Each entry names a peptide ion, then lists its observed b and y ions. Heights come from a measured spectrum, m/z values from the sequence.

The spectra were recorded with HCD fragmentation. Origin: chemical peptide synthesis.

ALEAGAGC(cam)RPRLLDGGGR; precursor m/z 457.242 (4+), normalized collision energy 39
175.119 26 y1
185.128 26 b2
289.162 3 y3
314.171 2 b3
344.193 2 y7++
346.183 100 y4
438.567 3 y12+++
461.210 29 y5
462.246 2 y13+++
470.770 25 y9++
481.253 14 y14+++
504.932 34 y15+++
547.946 46 y16+++
574.294 10 y6
585.641 5 y17+++
657.346 3 y12++
687.378 5 y7
721.376 3 y14++

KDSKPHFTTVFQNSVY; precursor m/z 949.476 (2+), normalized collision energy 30
182.081 10 y1
244.129 19 b2
281.150 14 y2
331.161 13 b3
368.182 3 y3
459.256 56 b4
521.769 5 b9++
571.304 18 b10++
610.283 7 y5
644.838 20 b11++
693.368 22 b6
708.867 40 b12++
765.889 60 b13++
784.399 4 y13++
809.405 96 b14++
827.915 9 y14++
840.436 28 b7
858.939 100 b15++
885.428 61 y15++
941.484 27 b8
1141.600 45 b10
1288.668 25 b11
1416.727 9 b12
1439.695 7 y12

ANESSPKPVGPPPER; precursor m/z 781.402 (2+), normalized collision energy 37
175.119 11 y1
186.087 21 b2
315.130 11 b3
401.214 3 y3
402.162 2 b4
424.735 7 y8++
488.782 4 y9++
498.267 6 y4
537.309 4 y10++
580.825 3 y11++
595.320 17 y5
624.341 5 y12++
652.341 30 y6
688.862 3 y13++
745.884 3 y14++
751.410 5 y7
811.394 1 b8
848.462 100 y8
967.484 1 b10
976.557 8 y9
1073.610 47 y10
1160.642 10 y11
1247.674 10 y12
1376.717 4 y13

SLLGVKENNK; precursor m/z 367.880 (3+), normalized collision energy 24
147.113 6 y1
201.123 20 b2
316.672 6 y5++
366.206 5 y6++
375.199 3 y3
394.717 39 y7++
451.259 100 y8++
504.241 8 y4
507.801 8 y9++
632.336 12 y5
731.405 3 y6
788.426 8 y7

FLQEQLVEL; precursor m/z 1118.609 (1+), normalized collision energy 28
261.160 14 b2
389.218 46 b3
473.297 4 y4
518.261 46 b4
646.320 73 b5
759.404 100 b6
858.472 53 b7
987.515 16 b8

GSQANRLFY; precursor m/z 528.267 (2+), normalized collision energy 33
145.061 16 b2
182.081 60 y1
273.119 9 b3
307.654 6 b6++
329.150 27 y2
344.156 5 b4
356.692 3 y5++
364.196 3 b7++
437.730 2 b8++
598.335 11 y4
614.300 35 b6
712.378 45 y5
727.385 39 b7
783.415 100 y6
874.453 31 b8
911.473 19 y7

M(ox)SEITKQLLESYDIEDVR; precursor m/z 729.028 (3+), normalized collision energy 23
175.119 8 y1
235.075 24 b2
274.187 37 y2
364.117 20 b3
373.688 1 y6++
389.214 17 y3
417.705 2 b7++
455.219 8 y7++
474.247 30 b8++
477.201 14 b4
498.735 9 y8++
518.257 42 y4
530.789 33 b9++
578.249 10 b5
595.310 41 b10++
619.799 5 y10++
631.341 41 y5
638.826 31 b11++
676.341 2 y11++
706.344 9 b6
720.358 13 b12++
740.370 2 y12++
746.368 100 y6
777.871 32 b13++
804.417 7 y13++
834.403 17 b7
854.941 24 y14++
898.935 3 b15++
909.431 46 y7
911.483 23 y15++
947.487 29 b8
956.448 7 b16++
976.005 23 y16++
996.463 73 y8
1019.521 11 y17++
1060.571 17 b9
1125.506 59 y9
1189.613 12 b10
1238.590 12 y10
1276.645 5 b11

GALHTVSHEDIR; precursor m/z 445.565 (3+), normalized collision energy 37
129.066 4 b2
175.119 17 y1
288.203 100 y2
335.169 8 y5++
378.685 7 y6++
379.209 5 b4
403.230 10 y3
428.220 2 y7++
478.743 3 y8++
480.257 3 b5
532.273 16 y4
547.273 2 y9++
579.325 1 b6
666.357 2 b7
669.331 6 y5
756.363 15 y6
855.432 7 y7
956.480 8 y8

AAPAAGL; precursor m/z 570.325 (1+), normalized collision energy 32
132.102 4 y1
143.081 2 b2
189.123 4 y2
240.134 59 b3
260.160 13 y3
311.171 25 b4
331.198 7 y4
382.208 15 b5
428.250 100 y5
439.230 5 b6
499.287 3 y6

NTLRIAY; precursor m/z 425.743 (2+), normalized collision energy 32
182.081 70 y1
216.098 11 b2
243.145 4 b4++
253.118 14 y2
485.283 24 b4
522.303 46 y4
598.367 10 b5
635.388 100 y5
669.404 13 b6
736.435 27 y6

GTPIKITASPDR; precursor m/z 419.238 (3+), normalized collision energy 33
159.076 55 b2
175.119 88 y1
194.103 28 y3++
237.619 10 y4++
249.158 9 b5++
290.146 14 y2
356.224 2 b7++
387.199 80 y3
444.251 32 y8++
474.231 57 y4
497.308 2 b5
500.793 7 y9++
545.268 48 y5
549.319 13 y10++
646.315 100 y6
711.440 3 b7
759.400 78 y7
887.495 42 y8
1000.579 5 y9

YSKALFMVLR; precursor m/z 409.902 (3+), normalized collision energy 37
175.119 85 y1
251.103 2 b2
288.203 55 y2
333.194 3 y5++
379.198 5 b3
387.271 100 y3
450.235 17 b4
518.312 82 y4
563.319 6 b5
665.380 27 y5
710.387 3 b6
778.464 11 y6
849.502 25 y7

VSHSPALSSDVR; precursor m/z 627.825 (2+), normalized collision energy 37
175.119 13 y1
187.108 4 b2
274.187 87 y2
324.167 21 b3
389.214 1 y3
411.199 12 b4
422.730 2 y8++
476.246 1 y4
534.775 2 y10++
563.278 8 y5
578.291 1 y11++
579.289 1 b6
676.362 6 y6
747.400 7 y7
844.452 100 y8
931.484 46 y9
981.464 2 b10
1068.543 2 y10
1155.575 1 y11

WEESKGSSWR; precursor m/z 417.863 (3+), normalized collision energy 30
175.119 16 y1
316.129 2 b2
360.693 15 y6++
361.198 16 y2
404.209 27 y7++
448.230 18 y3
468.730 6 y8++
533.252 24 y9++
535.262 21 y4
592.284 100 y5
720.379 11 y6
807.411 15 y7